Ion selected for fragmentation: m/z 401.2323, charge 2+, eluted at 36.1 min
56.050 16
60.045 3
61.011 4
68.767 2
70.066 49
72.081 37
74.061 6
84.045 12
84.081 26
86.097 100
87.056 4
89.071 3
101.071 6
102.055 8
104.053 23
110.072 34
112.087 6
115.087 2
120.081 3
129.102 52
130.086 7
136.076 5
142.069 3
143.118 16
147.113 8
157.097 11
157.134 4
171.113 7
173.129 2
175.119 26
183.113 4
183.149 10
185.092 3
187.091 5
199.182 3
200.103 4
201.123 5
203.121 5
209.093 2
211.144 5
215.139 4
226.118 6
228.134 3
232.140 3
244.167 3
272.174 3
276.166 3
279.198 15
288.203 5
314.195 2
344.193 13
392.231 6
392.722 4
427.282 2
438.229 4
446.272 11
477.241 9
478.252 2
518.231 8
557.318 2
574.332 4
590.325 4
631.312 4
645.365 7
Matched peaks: y1+ +R = 175.119; y2+ +T = 276.166; y4+ +GL = 446.272; y5+ +Q = 574.332; y6+ +A = 645.365; b2+ +GV = 157.097; b3+ +A = 228.134; a2+ = 129.102; precursor-H2O++ = 392.231; precursor-NH3++ = 392.722; internal VA-CO = 143.118; internal VA = 171.113; internal AQ = 200.103; internal LT = 215.139; imm. V = 72.081; imm. T = 74.061; imm. Q-NH3 = 84.045; imm. L/I = 86.097; imm. Q = 101.071; imm. R-NH3 = 112.087
Likeliest peptide: GVAQGLTR (confidence 0.95)
Calculated monoisotopic mass: 800.4505 Da | Cleavages seen: 5 of 7 | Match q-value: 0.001 | Neutral mass: 800.450 Da | Residues whose order the peaks leave open: G1-V2, G5-L6

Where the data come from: The study's record names Homo sapiens and Mus musculus. Proteins were cut into peptides with trypsin. Instrument used: Q Exactive.